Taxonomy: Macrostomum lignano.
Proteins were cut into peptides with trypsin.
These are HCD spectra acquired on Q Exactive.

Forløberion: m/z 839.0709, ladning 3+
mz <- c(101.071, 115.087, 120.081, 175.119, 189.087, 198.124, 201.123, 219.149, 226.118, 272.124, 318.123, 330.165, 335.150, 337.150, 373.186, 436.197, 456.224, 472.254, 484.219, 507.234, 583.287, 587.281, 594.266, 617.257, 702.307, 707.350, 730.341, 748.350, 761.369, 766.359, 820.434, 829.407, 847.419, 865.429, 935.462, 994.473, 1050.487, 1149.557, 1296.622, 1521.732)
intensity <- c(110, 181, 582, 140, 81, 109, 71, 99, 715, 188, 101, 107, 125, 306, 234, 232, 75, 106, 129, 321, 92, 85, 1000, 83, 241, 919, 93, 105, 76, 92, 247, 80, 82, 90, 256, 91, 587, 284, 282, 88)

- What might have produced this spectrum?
  TSTFSELVEPQFVDDIISATC(+57.02)R
Confidence in the match: 99%

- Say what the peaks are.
  175.12 (y1) | 335.15 (y2) | 436.20 (y3) | 507.23 (y4) | 594.27 (y5) | 707.35 (y6) | 820.43 (y7) | 935.46 (y8) | 1050.49 (y9) | 1149.56 (y10) | 1296.62 (y11) | 1521.73 (y13) | 761.37 (y13++) | 189.09 (b2) | 766.36 (b7) | 865.43 (b8) | 994.47 (b9) | 318.12 (y2-NH3) | 272.12 (b3-H2O) | 748.35 (b7-H2O) | 847.42 (b8-H2O) | 198.12 (internal PQ-CO) | 201.12 (internal IS) | 226.12 (internal PQ) | 330.17 (internal SEL) | 373.19 (internal PQF) | 472.25 (internal PQFV) | 587.28 (internal PQFVD) | 702.31 (internal PQFVDD) | 101.07 (immonium Q) | 120.08 (immonium F)

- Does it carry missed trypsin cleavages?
  Missed sites: 0.

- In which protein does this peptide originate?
  VWFA domain-containing protein (A0A1I8FZQ7), residues 1189 to 1210; the same sequence is also encoded elsewhere (other genes: 6).

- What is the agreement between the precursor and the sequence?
  Calc. m/z 839.0722, error -1.6 ppm.

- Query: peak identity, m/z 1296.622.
  Ion y11 is the peak at m/z 1296.622: the last 11 residues (FVDDIISATCR), charge 1+.